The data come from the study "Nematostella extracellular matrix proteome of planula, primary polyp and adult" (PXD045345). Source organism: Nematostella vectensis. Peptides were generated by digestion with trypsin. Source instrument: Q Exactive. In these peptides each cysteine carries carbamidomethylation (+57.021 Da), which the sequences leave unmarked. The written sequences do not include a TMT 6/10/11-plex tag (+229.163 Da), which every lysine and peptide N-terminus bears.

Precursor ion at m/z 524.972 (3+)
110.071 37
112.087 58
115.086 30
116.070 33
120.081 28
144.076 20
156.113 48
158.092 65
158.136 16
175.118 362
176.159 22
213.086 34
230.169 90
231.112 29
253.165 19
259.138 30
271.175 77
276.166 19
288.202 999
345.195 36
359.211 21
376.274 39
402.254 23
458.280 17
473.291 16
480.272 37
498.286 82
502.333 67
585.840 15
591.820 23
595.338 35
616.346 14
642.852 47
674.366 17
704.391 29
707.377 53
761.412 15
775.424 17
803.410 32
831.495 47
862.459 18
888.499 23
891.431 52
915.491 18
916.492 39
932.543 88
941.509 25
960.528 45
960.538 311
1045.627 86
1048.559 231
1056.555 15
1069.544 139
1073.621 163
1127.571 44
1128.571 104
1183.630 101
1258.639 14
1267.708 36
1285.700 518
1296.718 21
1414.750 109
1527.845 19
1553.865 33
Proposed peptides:
1) DKEEIPDIR	99%
Mods: only the fixed ones
Calculated mass: 1571.8925 Da
Matched intensity: 60%
Bond coverage: 7 of 8
Source protein: Deoxynucleoside triphosphate triphosphohydrolase SAMHD1 (NEMVEDRAFT_v1g246030, A7SLH5)
Protein positions: 474-482
Taxon: Nematostella vectensis
Order not shown by the fragments: K2-E3
Fragment assignments:
- y2+, 288.202
- b7+, 1285.700
- y1+, 175.118
- b4+, 960.538
- b5+, 1073.621
- whole tag, 230.169
- a4+, 932.543
- a5+, 1045.627
- y2-NH3+, 271.175
- y1-NH3+, 158.092
- immonium R-NH3, 112.087
- b3+, 831.495
- b1+, 345.195
- int PD, 213.086
- b6++, 585.840
- int KEE, 616.346